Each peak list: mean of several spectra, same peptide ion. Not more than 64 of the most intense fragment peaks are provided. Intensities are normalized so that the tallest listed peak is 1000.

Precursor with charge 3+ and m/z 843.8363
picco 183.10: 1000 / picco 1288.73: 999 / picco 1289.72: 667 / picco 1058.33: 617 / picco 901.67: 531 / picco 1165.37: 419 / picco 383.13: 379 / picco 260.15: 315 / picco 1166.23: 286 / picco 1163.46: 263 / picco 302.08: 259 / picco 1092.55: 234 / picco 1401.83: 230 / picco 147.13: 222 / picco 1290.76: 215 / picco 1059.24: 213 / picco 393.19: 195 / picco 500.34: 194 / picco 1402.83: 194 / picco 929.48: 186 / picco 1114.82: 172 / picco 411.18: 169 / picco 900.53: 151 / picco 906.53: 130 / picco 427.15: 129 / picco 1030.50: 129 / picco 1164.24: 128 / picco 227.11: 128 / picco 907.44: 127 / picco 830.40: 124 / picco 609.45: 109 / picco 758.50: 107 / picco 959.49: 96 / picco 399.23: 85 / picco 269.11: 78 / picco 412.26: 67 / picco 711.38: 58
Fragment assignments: [(147.13, "y1"), (260.15, "y2"), (1092.55, "y9"), (1288.73, "y11"), (1401.83, "y12"), (901.67, "y16^2"), (1058.33, "y19^2"), (1114.82, "y20^2"), (1163.46, "y21^2"), (302.08, "b3"), (900.53, "a9"), (929.48, "y8 or b17^2"), (1289.72, "y11+i"), (1402.83, "y12+i")]
Match: GFPLLSLLSSILPVYKEVIAELK - 90%
Mods: none | Formula: C122H201N25O32 | Monoisotopic mass: 2528.4869 Da | Intensity explained: 52% | Bond coverage: 9 of 22 | Residues whose order the peaks leave open: G1-F2, L5-L7, L8-I11, P13-V14, Y15-E21

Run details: The sample was prepared from Zea mays. Acquired with HCD fragmentation. Fragment tolerance: 0.5 m/z.